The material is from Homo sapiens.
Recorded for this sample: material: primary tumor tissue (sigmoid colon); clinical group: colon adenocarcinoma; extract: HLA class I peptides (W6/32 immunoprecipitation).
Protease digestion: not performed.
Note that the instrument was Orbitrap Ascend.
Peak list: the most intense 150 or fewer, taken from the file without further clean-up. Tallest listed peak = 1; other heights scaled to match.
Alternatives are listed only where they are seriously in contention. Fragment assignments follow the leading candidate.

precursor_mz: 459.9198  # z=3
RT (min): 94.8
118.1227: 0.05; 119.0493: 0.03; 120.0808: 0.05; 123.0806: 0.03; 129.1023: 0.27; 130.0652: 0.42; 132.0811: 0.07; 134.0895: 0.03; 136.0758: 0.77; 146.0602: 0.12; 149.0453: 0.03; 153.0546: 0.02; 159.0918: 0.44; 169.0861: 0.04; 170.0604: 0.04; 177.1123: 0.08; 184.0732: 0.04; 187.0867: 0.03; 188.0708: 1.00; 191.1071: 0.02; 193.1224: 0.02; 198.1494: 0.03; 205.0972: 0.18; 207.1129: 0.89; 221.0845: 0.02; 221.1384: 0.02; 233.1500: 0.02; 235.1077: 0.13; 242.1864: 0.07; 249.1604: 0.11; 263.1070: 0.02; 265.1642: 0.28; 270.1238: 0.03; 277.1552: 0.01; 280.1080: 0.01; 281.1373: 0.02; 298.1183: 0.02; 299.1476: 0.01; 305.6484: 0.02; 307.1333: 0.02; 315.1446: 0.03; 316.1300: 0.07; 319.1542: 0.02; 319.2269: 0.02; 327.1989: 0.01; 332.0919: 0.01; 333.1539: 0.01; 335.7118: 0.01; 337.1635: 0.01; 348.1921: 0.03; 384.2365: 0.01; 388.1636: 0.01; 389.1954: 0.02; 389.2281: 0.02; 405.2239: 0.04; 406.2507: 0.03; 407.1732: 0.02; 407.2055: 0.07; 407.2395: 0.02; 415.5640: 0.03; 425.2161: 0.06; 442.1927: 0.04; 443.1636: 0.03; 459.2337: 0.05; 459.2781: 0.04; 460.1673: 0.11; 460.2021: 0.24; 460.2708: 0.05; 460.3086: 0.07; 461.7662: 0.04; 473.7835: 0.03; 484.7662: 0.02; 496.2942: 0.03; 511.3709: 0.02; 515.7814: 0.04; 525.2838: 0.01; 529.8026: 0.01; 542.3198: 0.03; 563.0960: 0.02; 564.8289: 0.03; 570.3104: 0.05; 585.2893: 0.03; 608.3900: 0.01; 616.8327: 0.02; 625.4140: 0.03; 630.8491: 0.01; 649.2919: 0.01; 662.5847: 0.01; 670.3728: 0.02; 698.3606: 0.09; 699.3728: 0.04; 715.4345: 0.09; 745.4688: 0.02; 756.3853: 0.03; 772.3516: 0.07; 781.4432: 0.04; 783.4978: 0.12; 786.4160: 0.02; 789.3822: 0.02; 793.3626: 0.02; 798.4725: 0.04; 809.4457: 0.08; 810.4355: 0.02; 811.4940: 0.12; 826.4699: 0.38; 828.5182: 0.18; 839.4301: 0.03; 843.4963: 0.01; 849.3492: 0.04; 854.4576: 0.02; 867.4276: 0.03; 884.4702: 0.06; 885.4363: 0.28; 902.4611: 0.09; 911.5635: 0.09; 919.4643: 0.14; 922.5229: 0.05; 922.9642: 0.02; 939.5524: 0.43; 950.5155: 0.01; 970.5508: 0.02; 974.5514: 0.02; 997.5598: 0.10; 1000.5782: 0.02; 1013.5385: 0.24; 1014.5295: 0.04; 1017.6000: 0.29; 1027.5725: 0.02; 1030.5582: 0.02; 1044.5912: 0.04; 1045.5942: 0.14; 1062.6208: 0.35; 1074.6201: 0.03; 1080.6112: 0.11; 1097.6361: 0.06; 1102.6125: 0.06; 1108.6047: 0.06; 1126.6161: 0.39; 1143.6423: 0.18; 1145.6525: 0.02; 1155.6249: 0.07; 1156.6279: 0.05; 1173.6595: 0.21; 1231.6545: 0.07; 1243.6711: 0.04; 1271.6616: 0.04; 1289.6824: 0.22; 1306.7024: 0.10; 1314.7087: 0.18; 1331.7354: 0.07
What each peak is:
y1: 205.0972
y2: 333.1539
y5: 789.3822
y6: 902.4611
y7: 1030.5582
y7++: 515.7814
y8: 1143.6423
y9: 1306.7024
b2: 235.1077
b3: 348.1921
b6: 745.4688
b8: 1045.5942
b9: 1173.6595
y1-H2O: 187.0867
y2-H2O: 315.1446
y2-NH3: 316.1300
y5-NH3: 772.3516
y6-NH3: 885.4363
y7-NH3: 1013.5385
y8-NH3: 1126.6161
y9-NH3: 1289.6824
a2: 207.1129
a8: 1017.6000
a9: 1145.6525
internal LRN: 384.2365
internal LKLR: 511.3709
internal LRNW: 570.3104
internal RNWQ: 585.2893
immonium Y: 136.0758
immonium W: 159.0918
ID: AYLKLRNWQW (confidence 99%)
Modifications: none
Formula: C67H96N18O14
Monoisotopic mass: 1376.7353 Da
Share of listed intensity explained: 38%
Backbone bonds with an ion: 8 of 9
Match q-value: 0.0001
Neutral mass: 1376.738 Da
Residues whose order the peaks leave open: N7-W8